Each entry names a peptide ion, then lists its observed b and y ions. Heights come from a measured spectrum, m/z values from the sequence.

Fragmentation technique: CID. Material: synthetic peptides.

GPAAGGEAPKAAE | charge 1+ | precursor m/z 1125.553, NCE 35
418.230	4	y4+
515.282	56	y5+
540.241	6	b7+
586.320	21	y6+
611.278	31	b8+
708.331	6	b9+
772.384	7	y8+
829.405	17	y9+
836.426	18	b10+
900.442	28	y10+
907.463	69	b11+
971.479	16	y11+
978.500	100	b12+
1068.532	4	y12+

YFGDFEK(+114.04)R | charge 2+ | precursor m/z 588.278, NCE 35
175.119	2	y1+
311.139	19	b2+
347.188	2	y4++
368.160	5	b3+
404.701	2	y5++
417.257	20	y2+
433.212	11	y6++
483.187	14	b4+
506.746	26	y7++
546.299	18	y3+
630.256	3	b5+
693.368	22	y4+
759.298	7	b6+
808.395	9	y5+
865.416	100	y6+
1001.436	5	b7+
1012.485	4	y7+

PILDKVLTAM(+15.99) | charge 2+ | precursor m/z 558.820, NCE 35
166.053	8	y1+
211.144	25	b2+
237.090	8	y2+
324.228	7	b3+
338.138	13	y3+
439.255	8	b4+
440.779	2	b8++
451.222	8	y4+
453.752	1	y8++
476.297	4	b9++
510.294	2	y9++
550.291	16	y5+
567.350	4	b5+
666.419	10	b6+
678.385	7	y6+
779.503	26	b7+
793.412	26	y7+
880.550	11	b8+
906.496	100	y8+
951.587	19	b9+
1019.581	6	y9+

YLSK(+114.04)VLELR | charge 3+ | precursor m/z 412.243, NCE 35
175.119	10	y1+
209.126	2	y3++
265.668	61	y4++
277.155	35	b2+
288.203	61	y2+
303.666	6	b4++
315.203	11	y5++
353.200	44	b5++
364.187	9	b3+
417.246	25	y3+
436.272	9	y6++
474.263	21	b7++
479.788	76	y7++
530.330	100	y4+
530.805	38	b8++
536.330	13	y8++
606.325	8	b4+
629.398	8	y5+
705.393	28	b5+
818.477	2	b6+

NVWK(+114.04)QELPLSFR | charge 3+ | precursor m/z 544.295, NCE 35
214.119	14	b2+
310.182	48	y5++
322.187	2	y2+
366.724	5	y6++
385.701	2	b5++
400.198	7	b3+
409.219	11	y3+
450.222	3	b6++
495.274	4	y8++
506.764	92	b7++
522.303	11	y4+
555.291	1	b8++
611.833	3	b9++
616.343	13	y9++
619.356	100	y5+
642.336	3	b4+
655.349	2	b10++
709.383	93	y10++
732.440	4	y6+
758.917	2	y11++
770.394	3	b5+
861.483	2	y7+
899.437	4	b6+
1012.521	12	b7+

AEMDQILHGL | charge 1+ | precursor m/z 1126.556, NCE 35
326.182	4	y3+
439.266	10	y4+
447.154	5	b4+
552.350	4	y5+
575.213	2	b5+
680.409	5	y6+
688.297	7	b6+
795.436	5	y7+
801.381	13	b7+
926.476	12	y8+
938.440	100	b8+
995.461	39	b9+
1055.519	2	y9+

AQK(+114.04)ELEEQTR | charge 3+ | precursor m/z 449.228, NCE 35
175.119	7	y1+
200.103	20	b2+
202.616	1	y3++
267.138	6	y4++
276.167	17	y2+
286.145	2	b4++
331.659	6	y5++
342.687	19	b5++
388.201	17	y6++
404.225	32	y3+
407.209	31	b6++
442.241	27	b3+
471.730	17	b7++
533.268	64	y4+
535.759	12	b8++
571.283	14	b4+
573.791	100	y8++
586.283	5	b9++
637.820	4	y9++
662.310	21	y5+
684.367	11	b5+
775.394	2	y6+
813.410	6	b6+